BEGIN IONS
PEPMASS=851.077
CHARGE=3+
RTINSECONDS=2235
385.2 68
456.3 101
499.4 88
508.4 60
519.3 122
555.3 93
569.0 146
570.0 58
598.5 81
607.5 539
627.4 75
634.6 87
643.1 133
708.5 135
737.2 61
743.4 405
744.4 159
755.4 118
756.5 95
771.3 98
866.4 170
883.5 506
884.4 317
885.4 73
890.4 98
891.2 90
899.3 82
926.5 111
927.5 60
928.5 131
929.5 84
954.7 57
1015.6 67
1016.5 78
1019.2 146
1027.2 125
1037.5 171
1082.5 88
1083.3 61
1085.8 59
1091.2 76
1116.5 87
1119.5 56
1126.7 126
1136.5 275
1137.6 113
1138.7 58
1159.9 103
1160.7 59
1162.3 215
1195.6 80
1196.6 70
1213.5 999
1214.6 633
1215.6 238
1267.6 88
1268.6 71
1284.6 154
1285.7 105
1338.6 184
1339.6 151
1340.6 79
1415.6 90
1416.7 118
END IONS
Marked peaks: y9^2 at 508.4, b11^2 at 569.0, y11^2 at 607.5, b6 at 627.4, y12^2 at 643.1, y13^2 at 708.5, y6 at 743.4, y6 M+1 at 744.4, b7 at 755.4, b8-17 at 866.4, b8 at 883.5, b8 M+1 at 884.4, y17^2 at 899.3, y8 at 928.5, y8 M+1 at 929.5, y9 at 1015.6, y19^2 at 1027.2, b10 at 1037.5, y20^2 at 1091.2, y10 at 1116.5, b11-17 at 1119.5, y21^2 at 1126.7, b11 at 1136.5, b11 M+1 at 1137.6, b22^2 at 1159.9, y22^2 at 1162.3, y11-18 at 1195.6, y11 at 1213.5, y11 M+1 at 1214.6, b12 at 1267.6, b12 M+1 at 1268.6, y12 at 1284.6, y12 M+1 at 1285.7, b13 at 1338.6, b13 M+1 at 1339.6, y13 at 1415.6
Proposed peptide: PMAAQQQQPGVMAPTSGQPHQFSK
Confidence in the match: firm
PTMs: none | Calculated monoisotopic mass: 2550.2108 Da | Intensity explained: 74% | Neutral mass: 2550.209 Da

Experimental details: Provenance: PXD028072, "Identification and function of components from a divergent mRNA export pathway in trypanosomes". The analysed material came from Trypanosoma cruzi Dm28c. Recorded for this sample: strain: Dm28c; treatment: pull-down bait TcSub2. The digesting enzyme was trypsin. Spectra from LTQ Orbitrap XL ETD. MS2 resolution: low (0.5 m/z tolerance).